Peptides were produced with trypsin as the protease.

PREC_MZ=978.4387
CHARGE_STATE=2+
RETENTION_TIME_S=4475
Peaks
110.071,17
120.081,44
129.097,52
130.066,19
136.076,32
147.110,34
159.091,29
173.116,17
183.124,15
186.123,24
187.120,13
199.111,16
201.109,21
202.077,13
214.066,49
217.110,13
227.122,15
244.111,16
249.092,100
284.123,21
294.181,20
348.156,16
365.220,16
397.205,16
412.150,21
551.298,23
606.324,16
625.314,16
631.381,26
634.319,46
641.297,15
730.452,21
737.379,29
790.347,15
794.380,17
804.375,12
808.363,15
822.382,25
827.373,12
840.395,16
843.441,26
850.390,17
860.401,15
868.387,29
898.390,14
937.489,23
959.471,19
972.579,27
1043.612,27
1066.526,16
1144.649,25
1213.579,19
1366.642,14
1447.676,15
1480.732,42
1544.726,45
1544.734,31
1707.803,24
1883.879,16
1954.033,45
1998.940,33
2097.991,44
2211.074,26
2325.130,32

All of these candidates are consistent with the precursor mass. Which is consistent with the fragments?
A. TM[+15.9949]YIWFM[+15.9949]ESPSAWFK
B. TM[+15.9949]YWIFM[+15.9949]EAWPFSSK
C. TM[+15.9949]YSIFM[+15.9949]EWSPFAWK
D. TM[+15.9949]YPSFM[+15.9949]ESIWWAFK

D, namely TM[+15.9949]YPSFM[+15.9949]ESIWWAFK.

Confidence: 0.99
Peaks accounted for: imm(F) at 120.081, imm(Y) at 136.076, y1 at 147.110, imm(W) at 159.091, b2 at 249.092, y2 at 294.181, b3-CH4SO at 348.156, y3 at 365.220, b3 at 412.150, y4 at 551.298, y5 at 737.379, y7 at 937.489, y8 at 1066.526, y9 at 1213.579, y11 at 1447.676, y12-CH4SO at 1480.732, y12 at 1544.726, y13 at 1707.803